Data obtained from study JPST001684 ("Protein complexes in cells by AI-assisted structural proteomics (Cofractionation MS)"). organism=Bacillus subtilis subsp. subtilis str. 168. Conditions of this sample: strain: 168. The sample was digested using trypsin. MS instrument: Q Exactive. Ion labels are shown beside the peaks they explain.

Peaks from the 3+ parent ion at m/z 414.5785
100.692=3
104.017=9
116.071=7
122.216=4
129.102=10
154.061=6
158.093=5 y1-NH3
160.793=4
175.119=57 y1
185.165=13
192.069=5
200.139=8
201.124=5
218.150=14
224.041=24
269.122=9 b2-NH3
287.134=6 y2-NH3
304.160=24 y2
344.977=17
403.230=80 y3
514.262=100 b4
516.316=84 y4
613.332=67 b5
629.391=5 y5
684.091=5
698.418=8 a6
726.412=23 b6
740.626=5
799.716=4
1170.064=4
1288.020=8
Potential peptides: {"ERLDVLLVER": "firm, 99%"}
Formula: C54H96N16O17
Theoretical neutral mass: 1240.7139 Da
Precursor mass error: -0.2 ppm
Matched intensity: 75%
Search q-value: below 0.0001
Source protein: Putative rRNA methyltransferase YqxC (yqxC, P19672)
Protein positions: 6-15
Precursor neutral mass: 1240.714 Da
Stretches of unproven order: E1-D4